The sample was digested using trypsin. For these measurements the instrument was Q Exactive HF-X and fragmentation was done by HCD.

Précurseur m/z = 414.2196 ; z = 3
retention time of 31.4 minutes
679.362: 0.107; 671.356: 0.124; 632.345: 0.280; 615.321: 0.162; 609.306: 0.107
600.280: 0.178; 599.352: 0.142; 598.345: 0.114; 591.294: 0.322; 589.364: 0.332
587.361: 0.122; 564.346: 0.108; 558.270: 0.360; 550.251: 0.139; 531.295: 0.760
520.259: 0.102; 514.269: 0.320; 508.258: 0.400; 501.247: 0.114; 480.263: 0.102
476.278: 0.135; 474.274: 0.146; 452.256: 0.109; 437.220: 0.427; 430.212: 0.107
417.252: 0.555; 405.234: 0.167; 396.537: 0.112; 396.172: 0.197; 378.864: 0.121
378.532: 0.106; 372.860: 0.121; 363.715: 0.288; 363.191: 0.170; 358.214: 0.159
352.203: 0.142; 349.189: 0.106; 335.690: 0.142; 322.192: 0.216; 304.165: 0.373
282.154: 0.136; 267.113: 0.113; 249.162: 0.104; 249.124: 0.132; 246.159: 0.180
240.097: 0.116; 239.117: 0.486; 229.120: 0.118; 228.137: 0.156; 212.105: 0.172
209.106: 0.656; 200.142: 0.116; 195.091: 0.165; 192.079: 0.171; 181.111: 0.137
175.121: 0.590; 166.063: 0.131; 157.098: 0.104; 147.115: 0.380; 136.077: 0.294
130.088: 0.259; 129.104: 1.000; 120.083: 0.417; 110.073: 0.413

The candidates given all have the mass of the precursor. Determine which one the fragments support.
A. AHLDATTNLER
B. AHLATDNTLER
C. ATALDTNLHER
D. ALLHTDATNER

Candidate A.

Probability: 99%
Fragment ions: y4 = 531.295; b2 = 209.106; y1 = 175.121; y3 = 417.252; b4 = 437.220; imm H = 110.073; b5 = 508.258; y2 = 304.165; b6-18 = 591.294; y4-17 = 514.269; y5 = 632.345; b3 = 322.192; y5-17 = 615.321; a2 = 181.111; b6 = 609.306; a5 = 480.263